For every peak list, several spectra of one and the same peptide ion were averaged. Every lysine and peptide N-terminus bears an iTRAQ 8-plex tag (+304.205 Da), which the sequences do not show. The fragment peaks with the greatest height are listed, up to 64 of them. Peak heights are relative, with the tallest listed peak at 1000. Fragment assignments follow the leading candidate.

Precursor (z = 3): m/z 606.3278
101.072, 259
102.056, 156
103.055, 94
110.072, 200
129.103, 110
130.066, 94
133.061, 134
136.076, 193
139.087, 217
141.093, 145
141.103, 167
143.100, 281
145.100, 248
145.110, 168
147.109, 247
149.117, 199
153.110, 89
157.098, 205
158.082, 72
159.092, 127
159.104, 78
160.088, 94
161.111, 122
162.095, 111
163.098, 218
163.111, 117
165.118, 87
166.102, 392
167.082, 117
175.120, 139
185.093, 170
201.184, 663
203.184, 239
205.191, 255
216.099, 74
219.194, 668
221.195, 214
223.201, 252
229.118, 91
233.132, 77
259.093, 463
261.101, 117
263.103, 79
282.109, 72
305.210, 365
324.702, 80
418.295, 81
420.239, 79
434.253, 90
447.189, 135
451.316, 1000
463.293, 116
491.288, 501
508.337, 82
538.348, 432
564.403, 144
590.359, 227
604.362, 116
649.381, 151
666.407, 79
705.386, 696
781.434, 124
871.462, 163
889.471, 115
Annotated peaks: 101.07 is imm(Q), 159.09 is imm(W), 305.21 is whole tag, 324.70 is y3-H2O^2, 447.19 is internal DPSF, 451.32 is y1, 463.29 is a1, 491.29 is b1, 538.35 is y2, 590.36 is b2, 649.38 is y3-NH3, 666.41 is y3, 705.39 is b3, 781.43 is y4, 871.46 is b5-H2O, 889.47 is b5
Putative IDs:
1. WVDPSFDQSK, firm
Modifications: only the fixed ones
Formula: C69[13C]14H125N19[15N]2O24
Theoretical neutral mass: 1815.9617 Da
Matched intensity: 35%
Bonds covered: 8 of 9
From protein: Uncharacterized lipoprotein YdcL (ydcL, P64451)
Taxon: Escherichia coli

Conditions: Species: Escherichia coli. Fragmentation mode: HCD.